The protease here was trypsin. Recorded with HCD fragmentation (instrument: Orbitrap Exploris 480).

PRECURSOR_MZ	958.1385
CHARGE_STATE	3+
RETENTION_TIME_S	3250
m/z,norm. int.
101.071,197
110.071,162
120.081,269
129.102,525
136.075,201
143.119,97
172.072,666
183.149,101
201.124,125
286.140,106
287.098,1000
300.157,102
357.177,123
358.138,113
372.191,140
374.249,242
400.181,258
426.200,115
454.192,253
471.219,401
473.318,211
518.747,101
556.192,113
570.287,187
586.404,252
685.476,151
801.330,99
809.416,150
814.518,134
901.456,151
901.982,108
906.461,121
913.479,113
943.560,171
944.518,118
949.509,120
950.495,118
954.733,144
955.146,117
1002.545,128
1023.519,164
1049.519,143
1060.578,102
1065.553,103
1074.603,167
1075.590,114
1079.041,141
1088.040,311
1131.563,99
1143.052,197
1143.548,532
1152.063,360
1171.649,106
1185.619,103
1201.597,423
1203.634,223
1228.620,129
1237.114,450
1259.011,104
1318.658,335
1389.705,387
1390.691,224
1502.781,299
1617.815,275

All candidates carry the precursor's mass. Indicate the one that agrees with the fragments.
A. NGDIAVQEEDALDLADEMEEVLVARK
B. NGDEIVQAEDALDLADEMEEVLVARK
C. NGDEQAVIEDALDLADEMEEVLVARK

Select A (NGDIAVQEEDALDLADEMEEVLVARK).

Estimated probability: 0.99
Peak labels: immonium Q (101.071), y1-H2O (129.102), b2 (172.072), GDI internal (286.140), b3 (287.098), DIA internal (300.157), VQE internal (357.177), a4 (372.191), y3 (374.249), b4 (400.181), b5-NH3 (454.192), b5 (471.219), y4 (473.318), b6 (570.287), y5 (586.404), y6 (685.476), y14++ (809.416), y7 (814.518), y16++ (901.456), y8 (943.560), y18++ (1023.519), y9 (1074.603), y19-H2O++ (1079.041), y19++ (1088.040), y20-H2O++ (1143.052), y20-NH3++ (1143.548), y20++ (1152.063), y10-H2O (1185.619), y21++ (1201.597), y10 (1203.634), y22-NH3++ (1228.620), y22++ (1237.114), y11 (1318.658), y12 (1389.705), y13 (1502.781), y14 (1617.815)